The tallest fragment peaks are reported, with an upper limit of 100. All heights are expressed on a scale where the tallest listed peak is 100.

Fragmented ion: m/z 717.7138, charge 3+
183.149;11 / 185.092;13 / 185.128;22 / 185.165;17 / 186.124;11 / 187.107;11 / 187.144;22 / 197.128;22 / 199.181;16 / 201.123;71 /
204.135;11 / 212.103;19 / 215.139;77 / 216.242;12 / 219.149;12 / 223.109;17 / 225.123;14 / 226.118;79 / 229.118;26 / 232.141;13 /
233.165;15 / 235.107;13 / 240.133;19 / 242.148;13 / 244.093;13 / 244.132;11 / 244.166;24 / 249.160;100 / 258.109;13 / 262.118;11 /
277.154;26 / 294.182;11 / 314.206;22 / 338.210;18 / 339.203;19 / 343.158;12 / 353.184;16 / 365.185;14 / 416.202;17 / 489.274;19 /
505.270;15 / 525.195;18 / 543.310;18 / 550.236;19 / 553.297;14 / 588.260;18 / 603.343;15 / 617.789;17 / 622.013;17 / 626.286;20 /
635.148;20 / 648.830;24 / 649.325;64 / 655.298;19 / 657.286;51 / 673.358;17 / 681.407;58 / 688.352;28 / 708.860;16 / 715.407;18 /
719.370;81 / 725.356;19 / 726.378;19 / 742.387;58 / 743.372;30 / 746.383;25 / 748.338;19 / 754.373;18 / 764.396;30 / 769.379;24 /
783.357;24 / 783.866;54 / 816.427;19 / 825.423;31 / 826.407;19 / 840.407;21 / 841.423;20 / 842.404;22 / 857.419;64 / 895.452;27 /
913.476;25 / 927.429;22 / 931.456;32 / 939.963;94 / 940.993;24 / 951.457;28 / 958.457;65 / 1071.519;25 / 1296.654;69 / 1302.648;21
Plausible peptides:
- LAAC[Carbamidomethyl]VNLIPQITSIYEW[Dioxidation]K 75%
Annotation:
- b_2, 185.128
- internal IPQ, 339.203
- y_2, 365.185
- b_4, 416.202
- y_10++, 648.830
- y_4, 657.286
- b_7-NH3, 725.356
- b_7, 742.387
- y_6, 857.419
- y_15-NH3++, 939.963
- y_7, 958.457
- y_8, 1071.519
- y_10, 1296.654

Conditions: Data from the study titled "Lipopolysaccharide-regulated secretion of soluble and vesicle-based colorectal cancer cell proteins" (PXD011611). The sample was sourced from Homo sapiens. Sample conditions: health: colorectal cancer. The digestion used trypsin. Acquired on Q Exactive with HCD.